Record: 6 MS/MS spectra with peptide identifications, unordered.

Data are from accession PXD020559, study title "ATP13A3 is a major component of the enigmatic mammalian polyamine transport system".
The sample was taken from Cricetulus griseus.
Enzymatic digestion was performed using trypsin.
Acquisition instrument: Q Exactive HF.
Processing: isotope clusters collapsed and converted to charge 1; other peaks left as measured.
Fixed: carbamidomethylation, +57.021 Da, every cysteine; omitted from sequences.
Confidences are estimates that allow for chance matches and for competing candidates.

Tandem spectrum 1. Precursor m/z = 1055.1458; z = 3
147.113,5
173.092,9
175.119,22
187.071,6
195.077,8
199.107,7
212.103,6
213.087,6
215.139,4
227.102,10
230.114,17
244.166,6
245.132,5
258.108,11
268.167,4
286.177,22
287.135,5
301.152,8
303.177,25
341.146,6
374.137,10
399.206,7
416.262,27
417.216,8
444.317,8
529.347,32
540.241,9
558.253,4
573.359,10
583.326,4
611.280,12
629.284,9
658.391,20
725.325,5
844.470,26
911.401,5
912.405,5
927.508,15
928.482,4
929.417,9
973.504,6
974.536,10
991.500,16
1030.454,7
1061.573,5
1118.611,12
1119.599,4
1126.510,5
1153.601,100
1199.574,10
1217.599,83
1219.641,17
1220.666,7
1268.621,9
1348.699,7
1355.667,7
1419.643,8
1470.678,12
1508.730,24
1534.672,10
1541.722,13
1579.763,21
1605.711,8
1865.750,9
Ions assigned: 175.119: y1, 187.071: GE internal, 199.107: PE-CO internal, 212.103: b2-H2O, 213.087: b2-NH3, 215.139: TL internal, 227.102: PE internal, 230.114: b2, 258.108: QE internal, 268.167: TLA-H2O internal, 286.177: TLA internal, 287.135: TGQ internal, 301.152: b3, 303.177: y2, 341.146: b4-NH3, 374.137: PEM[Oxidation] internal, 416.262: y3, 529.347: y4, 540.241: b6-H2O, 558.253: b6, 611.280: b7-H2O, 629.284: b7, 658.391: y5, 725.325: b9-H2O, 844.470: y6, 911.401: b10-H2O, 912.405: b10-H2O isotope, 927.508: y7-CH4SO, 929.417: b10, 973.504: y7-H2O, 991.500: y7, 1030.454: b11, 1153.601: y9-CH4SO, 1199.574: y9-H2O, 1217.599: y9, 1268.621: y10-CH4SO, 1355.667: y11-CH4SO, 1419.643: y11, 1470.678: y12-CH4SO, 1534.672: y12, 1541.722: y13-CH4SO, 1605.711: y13
Hits: {"TQAGEAAGGWTGQETLADSDPEM[Oxidation]WELLQR": "very strong"}
Backbone bonds with an ion: 17 of 28; Observed mass: 3162.416 Da

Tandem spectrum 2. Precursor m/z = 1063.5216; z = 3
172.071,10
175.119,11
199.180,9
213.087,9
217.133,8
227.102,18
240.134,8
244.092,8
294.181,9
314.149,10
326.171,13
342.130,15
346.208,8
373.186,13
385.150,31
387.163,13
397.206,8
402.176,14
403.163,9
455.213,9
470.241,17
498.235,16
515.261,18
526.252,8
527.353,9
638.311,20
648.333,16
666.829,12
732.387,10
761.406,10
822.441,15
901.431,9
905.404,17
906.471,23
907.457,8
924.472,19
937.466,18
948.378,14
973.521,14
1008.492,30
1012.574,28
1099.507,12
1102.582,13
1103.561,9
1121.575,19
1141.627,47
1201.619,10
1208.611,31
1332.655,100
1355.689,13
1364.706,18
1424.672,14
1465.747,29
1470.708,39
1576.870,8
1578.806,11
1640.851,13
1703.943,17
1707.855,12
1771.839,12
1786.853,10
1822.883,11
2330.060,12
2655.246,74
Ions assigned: 175.119: y1, 342.130: PDE internal, 455.213: PDEL internal, 648.333: y6, 666.829: y12++, 761.406: y7, 906.471: b9-H2O, 924.472: b9, 1103.561: y10-H2O, 1121.575: y10, 1332.655: y12, 1786.853: y16
Hits: {"AVLHTDSSLPFSFPDELPNSCLLSALSDR": "strong"}
Backbone bonds with an ion: 7 of 28; Observed mass: 3187.543 Da

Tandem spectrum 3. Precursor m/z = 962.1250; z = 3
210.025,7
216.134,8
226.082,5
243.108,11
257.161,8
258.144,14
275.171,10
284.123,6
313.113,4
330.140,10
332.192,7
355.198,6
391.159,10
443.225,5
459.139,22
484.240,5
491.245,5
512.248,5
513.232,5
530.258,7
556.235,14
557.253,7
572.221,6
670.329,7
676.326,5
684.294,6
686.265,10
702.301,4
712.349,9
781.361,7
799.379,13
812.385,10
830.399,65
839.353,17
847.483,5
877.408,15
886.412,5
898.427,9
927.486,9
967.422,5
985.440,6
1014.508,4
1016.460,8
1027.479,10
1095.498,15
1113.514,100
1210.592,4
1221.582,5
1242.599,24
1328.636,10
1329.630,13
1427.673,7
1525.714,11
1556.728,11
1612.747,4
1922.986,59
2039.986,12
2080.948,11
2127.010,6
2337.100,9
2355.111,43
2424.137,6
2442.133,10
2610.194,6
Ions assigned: 216.134: SK internal, 243.108: NQ internal, 257.161: y2-H2O, 258.144: y2-NH3, 275.171: y2, 284.123: PGE internal, 330.140: SNQ internal, 355.198: PEK internal, 443.225: b4, 484.240: PEKE internal, 491.245: y4, 512.248: b5-H2O, 513.232: b5-NH3, 530.258: b5, 556.235: PGGQTD internal, 557.253: y11++, 676.326: y6, 712.349: PEKEVE internal, 812.385: y8-H2O, 830.399: y8, 1016.460: y10, 1095.498: y11-H2O, 1113.514: y11, 1221.582: y23++, 1427.673: b13, 1556.728: b14, 2039.986: y19, 2127.010: y20, 2337.100: y22-H2O, 2355.111: y22, 2424.137: y23-H2O, 2442.133: y23, 2610.194: b25
Hits: {"LSNQSPMSPEKEVESKPGEPGGQTDQK": "very strong"}
Backbone bonds with an ion: 12 of 26; Observed mass: 2883.353 Da

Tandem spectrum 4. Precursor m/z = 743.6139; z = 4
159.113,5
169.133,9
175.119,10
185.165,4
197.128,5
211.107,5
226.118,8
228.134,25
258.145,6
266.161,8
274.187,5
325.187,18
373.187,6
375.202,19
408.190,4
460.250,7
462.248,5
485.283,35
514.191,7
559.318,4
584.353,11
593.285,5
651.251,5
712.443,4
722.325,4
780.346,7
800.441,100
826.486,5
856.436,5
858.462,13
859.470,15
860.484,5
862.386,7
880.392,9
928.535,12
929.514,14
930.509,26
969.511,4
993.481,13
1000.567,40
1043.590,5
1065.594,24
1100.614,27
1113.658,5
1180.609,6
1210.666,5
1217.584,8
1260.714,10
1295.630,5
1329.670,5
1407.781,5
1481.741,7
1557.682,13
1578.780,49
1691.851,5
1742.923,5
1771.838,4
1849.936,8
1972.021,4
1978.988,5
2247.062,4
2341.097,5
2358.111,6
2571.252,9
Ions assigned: 175.119: y1, 226.118: a3, 325.187: PVQ internal, 462.248: y3, 514.191: PWDD internal, 593.285: PVQMH internal, 651.251: PWDDH internal, 722.325: PVQMHE internal, 800.441: y6, 928.535: y7, 993.481: b9, 1065.594: y8, 1180.609: y9, 1295.630: y10, 1481.741: y11, 1578.780: y12, 1691.851: y13, 1849.936: y15, 1978.988: y16, 2247.062: y18, 2358.111: y19-NH3, 2571.252: y21
Hits: {"[Gln->pyro-Glu]-QAAFPVQMHESALPWDDHKPQITWR": "very strong"}
Backbone bonds with an ion: 14 of 24; Observed mass: 2970.426 Da

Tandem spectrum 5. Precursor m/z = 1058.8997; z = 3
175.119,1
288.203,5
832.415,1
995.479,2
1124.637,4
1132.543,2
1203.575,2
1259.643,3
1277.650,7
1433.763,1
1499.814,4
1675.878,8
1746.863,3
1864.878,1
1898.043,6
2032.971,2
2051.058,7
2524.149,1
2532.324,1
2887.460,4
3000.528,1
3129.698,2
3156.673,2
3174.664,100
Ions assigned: 175.119: y1, 288.203: y2, 1124.637: b10, 1259.643: y11-H2O, 1277.650: y11, 1433.763: y12, 1499.814: b13, 1675.878: y14, 1898.043: b16, 2051.058: y17, 2532.324: y21, 3174.664: parent
Hits: {"VLTLSERPLDFLDLERPPPTPQNEEIR": "strong"}
Backbone bonds with an ion: 7 of 26; Observed mass: 3173.677 Da

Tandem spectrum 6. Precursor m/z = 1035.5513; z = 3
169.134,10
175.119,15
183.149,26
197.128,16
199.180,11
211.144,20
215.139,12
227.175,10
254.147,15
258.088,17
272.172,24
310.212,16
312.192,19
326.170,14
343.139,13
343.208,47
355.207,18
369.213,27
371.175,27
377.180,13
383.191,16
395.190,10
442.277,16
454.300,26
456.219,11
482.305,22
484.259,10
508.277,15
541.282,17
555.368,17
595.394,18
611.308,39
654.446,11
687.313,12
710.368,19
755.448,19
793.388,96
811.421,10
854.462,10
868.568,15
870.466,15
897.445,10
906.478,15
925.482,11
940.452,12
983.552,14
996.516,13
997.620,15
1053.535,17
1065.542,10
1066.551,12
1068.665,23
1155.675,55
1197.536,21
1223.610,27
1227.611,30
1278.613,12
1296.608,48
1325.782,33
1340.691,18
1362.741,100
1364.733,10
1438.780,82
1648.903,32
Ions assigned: 175.119: y1, 272.172: y2, 326.170: EVP internal, 343.208: y3, 371.175: PCL internal, 442.277: y4, 484.259: PCLL internal, 541.282: PCLLG internal, 555.368: y5, 793.388: b10-H2O, 868.568: y8, 940.452: b11, 997.620: y9, 1155.675: y11, 1197.536: b14, 1278.613: b15-H2O, 1296.608: b15, 1325.782: y13
Hits: {"VAAGAETGGPEGAEVPCLLGISAETLVLVAPR": "strong"}
Backbone bonds with an ion: 12 of 31; Observed mass: 3103.632 Da